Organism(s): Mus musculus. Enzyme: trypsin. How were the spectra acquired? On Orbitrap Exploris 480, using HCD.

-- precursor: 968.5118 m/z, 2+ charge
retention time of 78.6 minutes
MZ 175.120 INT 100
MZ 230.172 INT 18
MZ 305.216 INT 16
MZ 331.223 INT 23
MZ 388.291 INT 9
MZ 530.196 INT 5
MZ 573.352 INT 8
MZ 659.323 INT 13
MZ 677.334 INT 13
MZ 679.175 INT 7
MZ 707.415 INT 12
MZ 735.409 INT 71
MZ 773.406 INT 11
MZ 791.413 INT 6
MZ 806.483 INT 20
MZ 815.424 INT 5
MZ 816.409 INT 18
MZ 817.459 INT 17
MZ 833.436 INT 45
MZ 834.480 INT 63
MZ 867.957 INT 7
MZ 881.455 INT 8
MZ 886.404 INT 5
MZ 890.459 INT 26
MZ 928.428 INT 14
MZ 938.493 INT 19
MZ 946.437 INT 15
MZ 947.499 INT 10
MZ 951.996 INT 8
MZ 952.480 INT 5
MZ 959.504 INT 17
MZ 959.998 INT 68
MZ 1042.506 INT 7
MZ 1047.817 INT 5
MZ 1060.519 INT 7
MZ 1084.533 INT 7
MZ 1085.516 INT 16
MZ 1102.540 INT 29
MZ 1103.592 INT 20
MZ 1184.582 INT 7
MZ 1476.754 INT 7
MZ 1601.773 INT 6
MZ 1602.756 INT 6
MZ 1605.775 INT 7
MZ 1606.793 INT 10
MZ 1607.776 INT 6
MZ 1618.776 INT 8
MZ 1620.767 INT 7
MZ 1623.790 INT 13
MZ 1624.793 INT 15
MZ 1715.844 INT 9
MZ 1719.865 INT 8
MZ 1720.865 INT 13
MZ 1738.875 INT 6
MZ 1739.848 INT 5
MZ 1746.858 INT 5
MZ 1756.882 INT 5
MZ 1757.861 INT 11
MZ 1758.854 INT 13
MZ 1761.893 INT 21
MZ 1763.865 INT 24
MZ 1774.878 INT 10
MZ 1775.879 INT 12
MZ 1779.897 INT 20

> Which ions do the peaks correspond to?
y1 +R (175.120); y2 +R (331.223); y4 +IE (573.352); y6 +ME (833.436); y9 +PGD (1102.540); y11++ +K(+304.21)V (817.459); b3 +(+42.01)-MEK(+304.21) (735.409); b4 +V (834.480); b7 +PGD (1103.592); b10 +MEI (1476.754); b12 +ER (1761.893); b12++ (881.455); y6-H2O (815.424); y6-NH3 (816.409); y9-H2O (1084.533); y9-NH3 (1085.516); y10-NH3 (1184.582); a3 (707.415); a4 (806.483); precursor-H2O++ (959.504); precursor-NH3++ (959.998); int. PGDME (530.196); intact tag (305.216)

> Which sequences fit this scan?
1) (+42.01)-MEK(+304.21)VPGDMEIERR - almost certain

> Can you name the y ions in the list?
y1, y2, y4, y6, y9 and y11.

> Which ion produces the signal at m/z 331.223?
m/z 331.223 is due to y2, that is, the last 2 residues (RR), charge 1+.

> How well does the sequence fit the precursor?
The calculated m/z is 968.5012, so the error is +10.9 ppm.